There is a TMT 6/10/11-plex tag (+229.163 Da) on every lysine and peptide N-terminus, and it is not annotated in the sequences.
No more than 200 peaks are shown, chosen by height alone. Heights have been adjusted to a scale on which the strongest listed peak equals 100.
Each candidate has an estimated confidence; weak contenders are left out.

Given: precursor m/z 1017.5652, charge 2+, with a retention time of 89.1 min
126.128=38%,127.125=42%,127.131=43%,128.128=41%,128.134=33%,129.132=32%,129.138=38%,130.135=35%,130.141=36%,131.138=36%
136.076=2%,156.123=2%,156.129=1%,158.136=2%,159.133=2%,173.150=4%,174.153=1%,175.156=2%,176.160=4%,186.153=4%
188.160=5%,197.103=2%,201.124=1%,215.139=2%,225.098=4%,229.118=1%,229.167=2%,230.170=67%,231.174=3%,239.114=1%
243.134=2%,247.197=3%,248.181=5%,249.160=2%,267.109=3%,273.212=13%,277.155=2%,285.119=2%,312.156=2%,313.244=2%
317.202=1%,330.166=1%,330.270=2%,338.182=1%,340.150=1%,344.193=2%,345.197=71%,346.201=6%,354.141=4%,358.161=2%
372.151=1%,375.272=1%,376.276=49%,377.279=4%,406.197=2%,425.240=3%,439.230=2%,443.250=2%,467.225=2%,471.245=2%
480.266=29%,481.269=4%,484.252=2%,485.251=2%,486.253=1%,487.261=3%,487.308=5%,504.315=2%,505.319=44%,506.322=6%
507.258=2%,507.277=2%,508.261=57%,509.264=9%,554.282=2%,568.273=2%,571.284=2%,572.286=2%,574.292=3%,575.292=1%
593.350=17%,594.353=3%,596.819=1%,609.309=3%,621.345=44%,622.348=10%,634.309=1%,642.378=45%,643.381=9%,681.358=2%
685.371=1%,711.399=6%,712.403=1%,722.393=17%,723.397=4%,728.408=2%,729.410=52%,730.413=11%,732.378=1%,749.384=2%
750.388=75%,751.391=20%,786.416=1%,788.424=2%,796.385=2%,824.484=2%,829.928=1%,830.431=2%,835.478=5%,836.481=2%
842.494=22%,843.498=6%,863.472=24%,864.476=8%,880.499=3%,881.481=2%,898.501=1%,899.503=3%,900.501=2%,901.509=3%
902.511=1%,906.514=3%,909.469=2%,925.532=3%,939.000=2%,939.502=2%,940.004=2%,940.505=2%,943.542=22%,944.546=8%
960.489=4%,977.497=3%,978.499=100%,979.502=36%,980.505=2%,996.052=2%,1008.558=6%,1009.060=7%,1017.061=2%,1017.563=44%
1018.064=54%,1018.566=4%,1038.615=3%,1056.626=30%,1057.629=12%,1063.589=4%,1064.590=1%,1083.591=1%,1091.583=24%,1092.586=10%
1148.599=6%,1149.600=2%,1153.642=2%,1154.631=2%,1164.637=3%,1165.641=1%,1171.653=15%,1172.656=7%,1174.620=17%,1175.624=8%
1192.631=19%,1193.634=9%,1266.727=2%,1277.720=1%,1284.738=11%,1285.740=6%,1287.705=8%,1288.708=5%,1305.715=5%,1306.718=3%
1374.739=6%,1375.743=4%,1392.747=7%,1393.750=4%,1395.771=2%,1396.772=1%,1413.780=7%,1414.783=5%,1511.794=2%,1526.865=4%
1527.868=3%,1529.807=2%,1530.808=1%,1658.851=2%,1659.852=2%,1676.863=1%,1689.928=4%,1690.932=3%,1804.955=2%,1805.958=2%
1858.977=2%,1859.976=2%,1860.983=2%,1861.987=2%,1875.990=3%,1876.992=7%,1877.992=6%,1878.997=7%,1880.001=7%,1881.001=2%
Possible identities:
#1 DYLELDLTLSHEK: near certain
Elemental formula: C86[13C]8H150N18[15N]2O29
Monoisotopic mass: 2033.1087 Da
Precursor error: +3.5 ppm
Explained intensity: 90%
Bond coverage: 12 of 12
Matched peaks:
126.128: tag reporter
127.125: tag reporter
127.131: tag reporter
128.128: tag reporter
128.134: tag reporter
129.132: tag reporter
129.138: tag reporter
130.135: tag reporter
130.141: tag reporter
131.138: tag reporter
136.076: immonium Y
197.103: internal SH-CO
201.124: internal LS
215.139: internal LT
225.098: internal SH
229.118: internal LD
230.170: cleaved tag
231.174: cleaved tag M+1
239.114: internal HE-CO
243.134: internal LE
249.160: internal YL-CO
267.109: internal HE
277.155: internal YL
312.156: internal DLT-H2O
317.202: a1
330.166: internal DLT
338.182: internal LSH
340.150: internal ELD-H2O
345.197: b1
346.201: b1 M+1
354.141: internal SHE
358.161: internal ELD
376.276: y1
377.279: y1 M+1
406.197: internal YLE
439.230: internal TLSH
443.250: internal LDLT
467.225: internal LSHE
471.245: internal LELD
480.266: a2
481.269: a2 M+1
487.308: y2-H2O
505.319: y2
506.322: y2 M+1
508.261: b2
509.264: b2 M+1
593.350: a3
594.353: a3 M+1
621.345: b3
622.348: b3 M+1
642.378: y3
643.381: y3 M+1
711.399: y4-H2O
712.403: y4-H2O M+1
722.393: a4
723.397: a4 M+1
729.410: y4
730.413: y4 M+1
732.378: b4-H2O
750.388: b4
751.391: b4 M+1
824.484: y5-H2O
829.928: b12++
830.431: b12++ M+1
835.478: a5
836.481: a5 M+1
842.494: y5
843.498: y5 M+1
863.472: b5
864.476: b5 M+1
925.532: y6-H2O
943.542: y6
944.546: y6 M+1
960.489: b6-H2O
978.499: b6
979.502: b6 M+1
980.505: b6 M+2
1008.558: precursor-H2O++
1009.060: precursor-H2O++ M+1
1017.563: precursor++
1018.064: precursor++ M+1
1018.566: precursor++ M+2
1038.615: y7-H2O
1056.626: y7
1057.629: y7 M+1
1063.589: a7
1064.590: a7 M+1
1091.583: b7
1092.586: b7 M+1
1153.642: y8-H2O
1164.637: a8
1165.641: a8 M+1
1171.653: y8
1172.656: y8 M+1
1174.620: b8-H2O
1175.624: b8-H2O M+1
1192.631: b8
1193.634: b8 M+1
1266.727: y9-H2O
1277.720: a9
1284.738: y9
1285.740: y9 M+1
1287.705: b9-H2O
1288.708: b9-H2O M+1
1305.715: b9
1306.718: b9 M+1
1374.739: b10-H2O
1375.743: b10-H2O M+1
1392.747: b10
1393.750: b10 M+1
1395.771: y10-H2O
1396.772: y10-H2O M+1
1413.780: y10
1414.783: y10 M+1
1511.794: b11-H2O
1526.865: y11
1527.868: y11 M+1
1529.807: b11
1530.808: b11 M+1
1658.851: b12
1659.852: b12 M+1
1689.928: y12
1690.932: y12 M+1

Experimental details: The sample was obtained from Drosophila melanogaster. Sample conditions: run type: fraction series; strain: w1118; material: thorax (skeletal muscle), male; mixed conditions: age 1 week and 8 weeks; fraction: 15. Proteins were cut into peptides with trypsin. Instrument: Orbitrap Fusion; fragmentation: HCD.